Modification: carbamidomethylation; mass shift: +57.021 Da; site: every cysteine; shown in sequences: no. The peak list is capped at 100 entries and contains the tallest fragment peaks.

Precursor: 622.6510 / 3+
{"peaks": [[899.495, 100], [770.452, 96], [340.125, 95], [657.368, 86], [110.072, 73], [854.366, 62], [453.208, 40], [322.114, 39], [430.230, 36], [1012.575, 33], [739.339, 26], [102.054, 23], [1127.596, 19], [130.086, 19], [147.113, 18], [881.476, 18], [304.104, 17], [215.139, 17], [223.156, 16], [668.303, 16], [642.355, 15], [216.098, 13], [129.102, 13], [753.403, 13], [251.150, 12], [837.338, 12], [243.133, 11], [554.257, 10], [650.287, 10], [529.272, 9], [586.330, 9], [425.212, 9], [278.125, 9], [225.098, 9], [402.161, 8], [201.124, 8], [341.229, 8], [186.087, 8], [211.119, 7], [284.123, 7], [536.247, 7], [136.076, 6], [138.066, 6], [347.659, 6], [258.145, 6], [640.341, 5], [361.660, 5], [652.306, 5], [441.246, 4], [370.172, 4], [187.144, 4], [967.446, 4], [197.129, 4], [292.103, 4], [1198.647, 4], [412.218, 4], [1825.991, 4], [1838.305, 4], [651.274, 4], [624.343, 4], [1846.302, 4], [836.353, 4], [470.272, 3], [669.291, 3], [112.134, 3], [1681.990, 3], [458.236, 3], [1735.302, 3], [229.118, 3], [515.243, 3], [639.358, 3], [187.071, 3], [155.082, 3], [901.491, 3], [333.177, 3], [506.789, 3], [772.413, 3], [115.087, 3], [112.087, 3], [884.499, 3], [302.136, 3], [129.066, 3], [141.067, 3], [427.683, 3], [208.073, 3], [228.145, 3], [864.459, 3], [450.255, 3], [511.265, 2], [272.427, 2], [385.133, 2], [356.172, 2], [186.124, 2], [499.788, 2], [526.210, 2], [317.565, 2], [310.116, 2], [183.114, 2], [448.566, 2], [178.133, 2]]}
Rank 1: DSHITNADIEIARPGEK
Posterior probability: 0.99
Other candidates: none in contention
Mods: none
Molecular formula: C78H128N24O29
Monoisotopic mass: 1864.9279 Da
Precursor error: +1.7 ppm
Intensity explained: 85%
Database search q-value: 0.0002
What each peak is: 102.054 imm. E | 110.072 imm. H | 112.087 imm. R-17 | 129.102 y_1-18 | 130.086 y_1-17 | 147.113 y_1 | 155.082 internal-PG | 186.087 internal-NA | 187.071 internal-AD | 187.144 internal-IT-28 | 197.129 internal-IT-18 | 201.124 internal-DI-28 | 215.139 internal-IT | 216.098 internal-TN | 223.156 internal-HI-28 | 225.098 internal-SH | 228.145 internal-AR | 229.118 internal-DI | 243.133 internal-IE | 251.150 internal-HI | 258.145 y_2-18 | 284.123 internal-PGE | 322.114 b_3-18 | 333.177 y_3 | 340.125 b_3 | 341.229 internal-IAR | 361.660 b_7-17^2+ | 370.172 b_7^2+ | 402.161 internal-TNAD | 412.218 y_4-18 | 425.212 a_4 | 427.683 b_8^2+ | 430.230 y_4 | 441.246 y_8-18^2+ | 450.255 y_8^2+ | 453.208 b_4 | 470.272 internal-EIAR | 506.789 y_9^2+ | 536.247 b_5-18 | 554.257 b_5 | 586.330 y_5 | 639.358 y_6-18 | 640.341 y_6-17 | 650.287 b_6-18 | 651.274 b_6-17 | 657.368 y_6 | 668.303 b_6 | 739.339 b_7 | 770.452 y_7 | 836.353 b_8-18 | 837.338 b_8-17 | 854.366 b_8 | 881.476 y_8-18 | 899.495 y_8 | 967.446 b_9 | 1012.575 y_9 | 1127.596 y_10 | 1198.647 y_11

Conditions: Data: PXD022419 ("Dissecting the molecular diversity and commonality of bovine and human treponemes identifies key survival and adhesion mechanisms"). Conditions of this sample: organism: Treponema pedis; material: cell pellet. The sample was digested using trypsin. Data acquired on Q Exactive.